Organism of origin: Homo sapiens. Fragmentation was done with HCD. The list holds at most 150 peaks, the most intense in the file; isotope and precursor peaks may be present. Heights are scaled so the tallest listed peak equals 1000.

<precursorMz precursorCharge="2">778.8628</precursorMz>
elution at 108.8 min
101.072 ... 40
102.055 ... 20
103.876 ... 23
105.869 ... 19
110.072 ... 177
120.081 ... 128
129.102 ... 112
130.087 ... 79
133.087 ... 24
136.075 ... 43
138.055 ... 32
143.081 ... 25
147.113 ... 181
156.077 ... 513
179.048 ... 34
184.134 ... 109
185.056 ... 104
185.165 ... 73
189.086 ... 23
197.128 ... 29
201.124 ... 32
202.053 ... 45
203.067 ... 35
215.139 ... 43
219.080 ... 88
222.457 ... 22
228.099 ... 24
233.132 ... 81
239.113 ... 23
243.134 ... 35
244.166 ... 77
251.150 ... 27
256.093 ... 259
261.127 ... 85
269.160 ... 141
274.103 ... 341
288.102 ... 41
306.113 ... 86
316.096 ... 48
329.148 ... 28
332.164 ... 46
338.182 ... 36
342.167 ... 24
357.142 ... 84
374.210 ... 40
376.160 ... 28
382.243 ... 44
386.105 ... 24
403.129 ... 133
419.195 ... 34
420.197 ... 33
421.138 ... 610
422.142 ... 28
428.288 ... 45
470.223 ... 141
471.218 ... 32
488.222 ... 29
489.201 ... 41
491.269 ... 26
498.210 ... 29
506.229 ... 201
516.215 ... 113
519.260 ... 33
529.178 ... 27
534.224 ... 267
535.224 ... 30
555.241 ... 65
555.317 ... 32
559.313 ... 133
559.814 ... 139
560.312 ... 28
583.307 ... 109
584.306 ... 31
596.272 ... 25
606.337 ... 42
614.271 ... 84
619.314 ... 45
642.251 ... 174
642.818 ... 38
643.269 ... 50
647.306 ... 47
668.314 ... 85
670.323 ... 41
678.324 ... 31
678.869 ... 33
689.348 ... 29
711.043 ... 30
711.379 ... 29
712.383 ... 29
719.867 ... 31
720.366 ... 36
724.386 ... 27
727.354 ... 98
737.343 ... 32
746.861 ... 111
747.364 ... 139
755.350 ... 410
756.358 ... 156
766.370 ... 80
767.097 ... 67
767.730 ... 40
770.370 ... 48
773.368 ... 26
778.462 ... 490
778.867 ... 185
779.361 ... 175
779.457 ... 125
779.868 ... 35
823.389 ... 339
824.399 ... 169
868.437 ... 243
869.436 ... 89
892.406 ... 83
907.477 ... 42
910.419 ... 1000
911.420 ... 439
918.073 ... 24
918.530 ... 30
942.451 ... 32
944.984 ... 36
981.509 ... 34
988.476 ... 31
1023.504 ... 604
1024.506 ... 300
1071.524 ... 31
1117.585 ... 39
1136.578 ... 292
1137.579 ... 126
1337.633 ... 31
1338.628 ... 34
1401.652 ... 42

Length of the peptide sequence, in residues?
The peptide has 14 residues.

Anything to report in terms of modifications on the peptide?
Yes, as follows: oxidation on M4 and carbamidomethylation on C9.

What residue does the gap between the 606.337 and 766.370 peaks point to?
The gap is 160.033, which matches cysteine (C) with carbamidomethylation, residue mass 160.031.

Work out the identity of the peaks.
156.077 y1, 269.160 y2, 382.243 y3, 606.337 y5, 766.370 y6, 823.389 y7, 910.419 y8, 1023.504 y9, 1136.578 y10, 203.067 b2, 274.103 b3, 421.138 b4, 534.224 b5, 647.306 b6, 1401.652 b13, 251.150 y2-H2O, 892.406 y8-H2O, 185.056 b2-H2O, 256.093 b3-H2O, 357.142 b4-CH4SO, 403.129 b4-H2O, 470.223 b5-CH4SO, 516.215 b5-H2O, 583.307 b6-CH4SO, 506.229 a5, 619.314 a6, 746.861 precursor-CH4SO(2+), 778.867 precursor(2+), 201.124 int(LS), 219.080 int(AM[Oxidation]), 233.132 int(M[Oxidation]L-CO), 261.127 int(M[Oxidation]L), 288.102 int(SAM[Oxidation]-H2O), 306.113 int(SAM[Oxidation]), 332.164 int(AM[Oxidation]L), 338.182 int(SHL), 374.210 int(M[Oxidation]LL), 419.195 int(SAM[Oxidation]L), 498.210 int(C[Carbamidomethyl]SHL), 110.072 imm(H), 422.142 b4 13C, 535.224 b5 13C, 584.306 b6-CH4SO 13C, 747.364 precursor-CH4SO(2+) 13C, 824.399 y7 13C, 911.420 y8 13C, 1024.506 y9 13C, 1137.579 y10 13C

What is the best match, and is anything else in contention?
DSAM[Oxidation]LLSGC[Carbamidomethyl]SHLLH
Probability: 99%
Also possible: -

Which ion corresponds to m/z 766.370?
Ion: y6. m/z: 766.370. Corresponds to the last 6 residues (CSHLLH), charge 1+.

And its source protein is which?
UDP-glucuronosyltransferase 1A1 (UGT1A1, P22309), residues 119 to 132.

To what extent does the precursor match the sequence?
Calculation gives m/z 778.8634, hence an error of -0.8 ppm.